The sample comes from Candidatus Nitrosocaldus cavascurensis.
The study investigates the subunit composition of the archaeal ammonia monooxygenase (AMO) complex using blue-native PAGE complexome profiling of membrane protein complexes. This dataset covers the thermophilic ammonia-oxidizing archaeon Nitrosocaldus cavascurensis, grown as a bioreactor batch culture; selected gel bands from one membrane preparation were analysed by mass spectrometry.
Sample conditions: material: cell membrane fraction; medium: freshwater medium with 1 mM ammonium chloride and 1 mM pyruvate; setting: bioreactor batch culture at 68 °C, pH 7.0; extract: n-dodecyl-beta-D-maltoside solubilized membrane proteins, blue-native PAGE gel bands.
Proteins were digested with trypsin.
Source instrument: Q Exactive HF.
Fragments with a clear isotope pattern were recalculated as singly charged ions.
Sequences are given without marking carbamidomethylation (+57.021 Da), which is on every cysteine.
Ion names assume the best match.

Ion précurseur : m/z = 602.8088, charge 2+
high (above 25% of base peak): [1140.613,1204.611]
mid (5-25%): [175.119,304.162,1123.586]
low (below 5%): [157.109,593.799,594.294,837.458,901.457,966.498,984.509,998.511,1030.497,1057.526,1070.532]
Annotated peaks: y1 = 175.119, y2 = 304.162, b7 = 901.457, b8 = 1030.497, y1-H2O = 157.109, y8-CH4SO = 984.509, b7-CH4SO = 837.458, b8-CH4SO = 966.498, prec-H2O 2+ = 593.799, prec-NH3 2+ = 594.294, prec = 1204.611
Proposed peptides:
- RQNLM(ox)LEER (0.90)
PTMs: oxidation on M5 | Calculated monoisotopic mass: 1203.6030 Da | Mass error: +0.0 ppm | Matched intensity: 44% | Bond coverage: 2 of 8 | Measured neutral mass: 1203.603 Da